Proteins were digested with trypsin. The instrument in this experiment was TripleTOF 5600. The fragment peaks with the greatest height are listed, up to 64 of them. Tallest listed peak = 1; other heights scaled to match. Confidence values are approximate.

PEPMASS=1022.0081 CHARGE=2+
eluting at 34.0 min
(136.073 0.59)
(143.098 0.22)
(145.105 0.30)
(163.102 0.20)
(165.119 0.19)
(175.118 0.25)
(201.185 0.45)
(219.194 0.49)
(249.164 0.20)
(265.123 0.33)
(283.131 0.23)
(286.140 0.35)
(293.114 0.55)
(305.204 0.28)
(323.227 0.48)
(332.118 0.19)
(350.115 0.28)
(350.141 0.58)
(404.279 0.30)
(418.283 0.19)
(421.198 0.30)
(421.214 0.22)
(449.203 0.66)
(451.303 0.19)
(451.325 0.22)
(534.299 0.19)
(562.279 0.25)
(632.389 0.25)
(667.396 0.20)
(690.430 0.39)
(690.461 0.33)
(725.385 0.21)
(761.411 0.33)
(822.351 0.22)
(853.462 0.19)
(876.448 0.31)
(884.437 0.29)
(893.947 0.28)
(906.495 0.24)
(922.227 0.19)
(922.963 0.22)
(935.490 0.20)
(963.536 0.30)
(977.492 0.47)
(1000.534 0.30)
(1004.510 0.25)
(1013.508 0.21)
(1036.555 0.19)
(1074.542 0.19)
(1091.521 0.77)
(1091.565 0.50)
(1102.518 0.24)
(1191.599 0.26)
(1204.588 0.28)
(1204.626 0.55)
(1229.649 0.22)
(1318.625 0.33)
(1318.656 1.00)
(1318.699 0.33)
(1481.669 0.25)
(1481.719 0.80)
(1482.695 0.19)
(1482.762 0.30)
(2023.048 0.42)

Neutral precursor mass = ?
Subtract 1.00728 from the m/z and multiply the result by 2: 2042.002 Da.

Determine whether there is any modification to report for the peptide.
Nope.

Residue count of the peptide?
18 amino acid residues.

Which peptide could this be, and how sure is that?
YEGVLYNINTDESSIGLR
Posterior probability: 99%

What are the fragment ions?
136.073 [immonium Y], 175.118 [y1], 265.123 [a2], 286.140 [internal-EGV], 293.114 [b2], 332.118 [b3-H2O], 350.141 [b3], 449.203 [b4], 562.279 [b5], 761.411 [y7], 822.351 [b7-NH3], 876.448 [y8], 977.492 [y9], 1013.508 [precursor-NH3^2+], 1091.521 [y10], 1204.626 [y11], 1318.656 [y12], 1481.669 [b13-NH3], 1481.719 [y13]

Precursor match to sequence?
The m/z calculates to 1022.0051, so the error is +2.9 ppm.

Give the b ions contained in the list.
b2, b3, b4 and b5.

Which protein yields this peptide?
Protein decapping 5 (Ahy_B04g072343, A0A444ZN50), residues 32 to 49 (other genes whose proteins hold it: 4).

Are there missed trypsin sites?
There are none.